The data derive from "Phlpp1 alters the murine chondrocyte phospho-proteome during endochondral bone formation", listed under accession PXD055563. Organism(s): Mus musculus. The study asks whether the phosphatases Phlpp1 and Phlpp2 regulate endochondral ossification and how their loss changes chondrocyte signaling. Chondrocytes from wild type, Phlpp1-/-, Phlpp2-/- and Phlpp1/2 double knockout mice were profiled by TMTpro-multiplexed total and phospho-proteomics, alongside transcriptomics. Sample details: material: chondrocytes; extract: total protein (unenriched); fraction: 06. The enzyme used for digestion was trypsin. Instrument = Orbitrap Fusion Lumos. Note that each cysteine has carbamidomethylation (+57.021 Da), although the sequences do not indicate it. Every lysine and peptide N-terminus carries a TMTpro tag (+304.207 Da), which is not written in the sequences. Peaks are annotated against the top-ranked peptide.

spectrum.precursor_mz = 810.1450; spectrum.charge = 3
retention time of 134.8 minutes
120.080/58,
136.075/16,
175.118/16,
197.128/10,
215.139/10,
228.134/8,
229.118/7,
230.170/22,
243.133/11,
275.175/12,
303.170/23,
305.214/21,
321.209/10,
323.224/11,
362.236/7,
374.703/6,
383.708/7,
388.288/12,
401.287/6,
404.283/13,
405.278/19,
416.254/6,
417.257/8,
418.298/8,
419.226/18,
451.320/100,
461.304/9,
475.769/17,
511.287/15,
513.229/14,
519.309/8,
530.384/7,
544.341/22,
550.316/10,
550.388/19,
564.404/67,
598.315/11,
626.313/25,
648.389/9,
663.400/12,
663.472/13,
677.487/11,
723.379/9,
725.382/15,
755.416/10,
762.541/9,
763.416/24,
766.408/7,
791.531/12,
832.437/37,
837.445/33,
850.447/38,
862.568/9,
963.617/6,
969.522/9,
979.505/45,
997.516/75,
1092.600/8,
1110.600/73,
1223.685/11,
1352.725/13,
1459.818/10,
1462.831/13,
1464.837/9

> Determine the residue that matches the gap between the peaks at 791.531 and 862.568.
Observed 71.037, residue mass 71.037, matched to alanine (A).

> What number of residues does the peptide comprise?
16 residues in total.

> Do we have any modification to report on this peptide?
Nope.

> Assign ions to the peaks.
451.320 y1 +K; 564.404 y2 +L; 677.487 y3 +I; 791.531 y4 +N; 862.568 y5 +A; 963.617 y6 +T; 648.389 b3 +TEL; 763.416 b4 +D; 850.447 b5 +S; 997.516 b6 +F; 1110.600 b7 +L; 1223.685 b8 +I; 1352.725 b9 +E; 832.437 b5-H2O; 979.505 b6-H2O; 1092.600 b7-H2O; 969.522 a6; 197.128 int(IT-H2O); 215.139 int(IT); 228.134 int(NI); 229.118 int(LD); 243.133 int(EL); 120.080 immonium F; 305.214 intact tag

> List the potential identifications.
TELDSFLIEITANILK, secure, 99%

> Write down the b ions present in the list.
b3, b4, b5, b6, b7, b8 and b9.

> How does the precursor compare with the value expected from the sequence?
Calc. m/z 810.1447, error +0.4 ppm.